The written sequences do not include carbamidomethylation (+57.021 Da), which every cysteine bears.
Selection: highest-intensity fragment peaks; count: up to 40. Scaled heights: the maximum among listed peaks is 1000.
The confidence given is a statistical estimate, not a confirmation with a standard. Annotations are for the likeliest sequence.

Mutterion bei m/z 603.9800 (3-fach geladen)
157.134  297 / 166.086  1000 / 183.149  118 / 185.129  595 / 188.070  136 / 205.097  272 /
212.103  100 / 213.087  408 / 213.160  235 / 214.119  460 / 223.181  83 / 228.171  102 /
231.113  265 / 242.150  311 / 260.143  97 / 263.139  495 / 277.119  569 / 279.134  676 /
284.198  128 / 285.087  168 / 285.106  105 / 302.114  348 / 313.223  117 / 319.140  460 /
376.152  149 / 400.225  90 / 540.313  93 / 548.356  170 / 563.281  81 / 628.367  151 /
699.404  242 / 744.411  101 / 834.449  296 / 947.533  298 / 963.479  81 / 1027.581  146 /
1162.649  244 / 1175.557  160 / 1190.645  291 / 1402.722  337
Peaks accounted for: 166.086 -> y1 | 228.171 -> b2 | 628.367 -> b6 | 699.404 -> b7 | 1027.581 -> b10 | 1190.645 -> b11 | 1402.722 -> b13 | 277.119 -> y2-H2O | 1162.649 -> a11 | 313.223 -> int(IAK) | 376.152 -> int(YPD)
Likeliest peptide: KVATDIAKAEYPDIEF
Match probability: 90%
Molecular formula: C83H128N18O27; Calculated monoisotopic mass: 1808.9196 Da; Error: -0.8 ppm; Share of listed intensity explained: 32%; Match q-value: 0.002; Protein's organism: Caenorhabditis elegans; Order taken from the database: K1-V2, A3-I6, K8-E10, P12-D13, I14-E15

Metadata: The sample was obtained from Caenorhabditis elegans. Sample conditions: strain: syp-4::ha(ie29); gfp::cosa-1(meIs8); genotype: HA-tagged SYP-4, GFP-tagged COSA-1; material: meiotic nuclei from germline; time: young adult (48 hours after L1); medium: peptone-enriched nematode growth medium with E. coli OP50; treatment: bait: anti-HA antibody (SYP-4::HA); extract: anti-HA immunoprecipitation, in-gel digestion. The peptides come from proteins digested with chymotrypsin.